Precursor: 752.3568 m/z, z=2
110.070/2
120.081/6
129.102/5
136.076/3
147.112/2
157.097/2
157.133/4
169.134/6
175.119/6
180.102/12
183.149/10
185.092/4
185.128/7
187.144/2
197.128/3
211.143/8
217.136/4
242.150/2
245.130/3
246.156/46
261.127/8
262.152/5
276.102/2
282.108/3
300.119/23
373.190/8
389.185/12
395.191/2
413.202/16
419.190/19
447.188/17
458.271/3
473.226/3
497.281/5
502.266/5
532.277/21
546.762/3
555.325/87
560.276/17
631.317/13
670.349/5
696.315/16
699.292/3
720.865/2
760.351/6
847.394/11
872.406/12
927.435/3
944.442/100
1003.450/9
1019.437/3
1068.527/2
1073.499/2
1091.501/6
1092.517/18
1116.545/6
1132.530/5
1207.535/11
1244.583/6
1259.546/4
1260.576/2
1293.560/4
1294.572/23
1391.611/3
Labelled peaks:
175.119: y1
246.156: y2
631.317: y7
760.351: y8
847.394: y9
1091.501: y11
1293.560: y13
211.143: b2
413.202: b4
560.276: b5
944.442: b9
1073.499: y11-H2O
395.191: b4-H2O
183.149: a2
532.277: a5
282.108: int PSD-H2O
300.119: int PSD
447.188: int PSDF
120.081: immonium F
First choice: LPSDFPSEAGAADAR
Chance of being right: 99%
Mods: none | Calculated monoisotopic mass: 1502.7001 Da | Error: -0.7 ppm | Matched intensity: 47% | Protein's organism: Sordaria macrospora | Observed mass: 1502.699 Da | Residues the ladder does not order: L1-P2, S3-D4, G10-D13
Looks chimeric with: LM[Oxidation]QLMSDDPPVSR, 2+, precursor 752.86. Ions: b2 261.127, y2 262.152, b3 389.185, y4 458.271, b4 502.266, y5 555.325, y6 670.349, y8 872.406, y9 1003.450

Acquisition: The sample material stems from Sordaria macrospora. The sample: strain: R19027 (wild type); genotype: wild type; genome: PRJNA391581; material: mycelium; time: 7 days; medium: BMM liquid medium; method: trypsin digestion, pH 8. Digestion enzyme: trypsin.